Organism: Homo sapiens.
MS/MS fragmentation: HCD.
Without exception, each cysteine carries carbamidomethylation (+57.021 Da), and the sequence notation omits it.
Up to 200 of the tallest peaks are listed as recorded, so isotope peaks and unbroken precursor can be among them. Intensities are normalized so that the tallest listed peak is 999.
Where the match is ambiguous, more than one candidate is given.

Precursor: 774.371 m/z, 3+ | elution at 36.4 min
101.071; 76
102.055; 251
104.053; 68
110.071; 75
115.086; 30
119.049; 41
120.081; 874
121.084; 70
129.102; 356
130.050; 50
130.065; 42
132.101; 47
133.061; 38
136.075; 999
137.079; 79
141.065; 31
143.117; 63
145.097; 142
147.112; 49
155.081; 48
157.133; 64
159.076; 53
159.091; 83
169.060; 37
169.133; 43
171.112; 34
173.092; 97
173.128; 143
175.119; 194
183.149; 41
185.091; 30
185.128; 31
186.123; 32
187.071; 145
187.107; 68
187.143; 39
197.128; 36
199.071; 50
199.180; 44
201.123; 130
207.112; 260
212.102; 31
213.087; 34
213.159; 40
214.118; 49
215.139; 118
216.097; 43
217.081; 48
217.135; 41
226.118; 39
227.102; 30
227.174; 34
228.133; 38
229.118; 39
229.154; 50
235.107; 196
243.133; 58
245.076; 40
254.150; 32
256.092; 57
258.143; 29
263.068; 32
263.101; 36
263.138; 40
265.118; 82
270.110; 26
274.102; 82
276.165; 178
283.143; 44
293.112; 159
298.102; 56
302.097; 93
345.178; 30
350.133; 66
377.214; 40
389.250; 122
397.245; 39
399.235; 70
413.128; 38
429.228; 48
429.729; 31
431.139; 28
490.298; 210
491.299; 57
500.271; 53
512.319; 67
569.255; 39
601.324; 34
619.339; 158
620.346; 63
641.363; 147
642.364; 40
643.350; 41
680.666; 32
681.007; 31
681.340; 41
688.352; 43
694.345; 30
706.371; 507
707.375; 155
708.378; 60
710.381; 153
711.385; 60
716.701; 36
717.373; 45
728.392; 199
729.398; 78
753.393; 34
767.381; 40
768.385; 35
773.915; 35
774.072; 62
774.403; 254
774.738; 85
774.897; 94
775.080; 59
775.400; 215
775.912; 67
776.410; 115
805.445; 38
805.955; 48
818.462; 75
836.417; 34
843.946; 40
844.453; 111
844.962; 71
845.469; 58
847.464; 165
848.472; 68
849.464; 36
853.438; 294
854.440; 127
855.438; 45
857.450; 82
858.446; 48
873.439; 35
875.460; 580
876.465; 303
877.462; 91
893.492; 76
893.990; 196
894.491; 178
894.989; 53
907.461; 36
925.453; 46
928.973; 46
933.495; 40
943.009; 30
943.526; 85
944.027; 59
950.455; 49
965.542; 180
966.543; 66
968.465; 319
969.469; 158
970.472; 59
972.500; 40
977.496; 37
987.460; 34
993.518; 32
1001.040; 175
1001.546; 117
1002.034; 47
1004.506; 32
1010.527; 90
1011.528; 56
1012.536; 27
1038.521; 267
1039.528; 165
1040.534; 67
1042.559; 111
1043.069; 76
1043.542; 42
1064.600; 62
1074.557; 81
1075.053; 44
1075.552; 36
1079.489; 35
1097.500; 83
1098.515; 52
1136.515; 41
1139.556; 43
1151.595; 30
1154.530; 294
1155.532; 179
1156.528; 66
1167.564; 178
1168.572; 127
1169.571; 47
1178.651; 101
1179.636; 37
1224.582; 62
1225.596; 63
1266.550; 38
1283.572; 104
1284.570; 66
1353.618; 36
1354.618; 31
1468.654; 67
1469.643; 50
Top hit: RIEIESFYEGEDFSETLTR (confident, 99%)
Molecular formula: C102H153N25O37
Bonds covered: 16 of 18
Protein match: Endoplasmic reticulum chaperone BiP (HSPA5, P11021)
Taxon: Homo sapiens
Precursor neutral mass: 2320.091 Da
Peak annotations:
m/z 175.119: y1
m/z 276.165: y2
m/z 389.250: y3
m/z 490.298: y4
m/z 619.339: y5
m/z 706.371: y6
m/z 853.438: y7
m/z 968.465: y8
m/z 1097.500: y9
m/z 1154.530: y10
m/z 1283.572: y11
m/z 399.235: b3
m/z 512.319: b4
m/z 641.363: b5
m/z 728.392: b6
m/z 875.460: b7
m/z 1038.521: b8
m/z 1167.564: b9
m/z 1224.582: b10
m/z 1353.618: b11
m/z 1468.654: b12
m/z 186.123: y3-H2O++
m/z 601.324: y5-H2O
m/z 345.178: y6-NH3++
m/z 836.417: y7-NH3
m/z 950.455: y8-H2O
m/z 1079.489: y9-H2O
m/z 1136.515: y10-H2O
m/z 569.255: y10-NH3++
m/z 1266.550: y11-NH3
m/z 710.381: b6-H2O
m/z 857.450: b7-H2O
m/z 429.228: b7-H2O++
m/z 847.464: a7
m/z 1010.527: a8
m/z 159.076: internal EG-CO
m/z 169.060: internal EG-H2O
m/z 187.071: internal EG
m/z 187.143: internal TL-CO
m/z 197.128: internal TL-H2O
m/z 199.071: internal ES-H2O
m/z 207.112: internal SF-CO
m/z 215.139: internal TL
m/z 217.081: internal ES
m/z 235.107: internal SF
m/z 243.133: internal IE
m/z 245.076: internal ED
m/z 263.101: internal DF
m/z 265.118: internal YE-CO
m/z 293.112: internal YE
m/z 302.097: internal GED
m/z 350.133: internal YEG
m/z 431.139: internal EGED
m/z 102.055: Imm-E
m/z 120.081: Imm-F
m/z 136.075: Imm-Y
m/z 121.084: Imm-F isotope
m/z 137.079: Imm-Y isotope
m/z 429.729: b7-H2O++ isotope
m/z 491.299: y4 isotope
m/z 620.346: y5 isotope
m/z 642.364: b5 isotope
m/z 707.375: y6 isotope
m/z 708.378: y6 2nd isotope
m/z 711.385: b6-H2O isotope
m/z 729.398: b6 isotope
m/z 848.472: a7 isotope
m/z 854.440: y7 isotope
m/z 855.438: y7 2nd isotope
m/z 858.446: b7-H2O isotope
m/z 876.465: b7 isotope
m/z 877.462: b7 2nd isotope
m/z 969.469: y8 isotope
m/z 970.472: y8 2nd isotope
m/z 1011.528: a8 isotope
m/z 1012.536: a8 2nd isotope
m/z 1039.528: b8 isotope
m/z 1040.534: b8 2nd isotope
m/z 1155.532: y10 isotope
m/z 1156.528: y10 2nd isotope
m/z 1168.572: b9 isotope
m/z 1169.571: b9 2nd isotope
m/z 1284.570: y11 isotope
m/z 1354.618: b11 isotope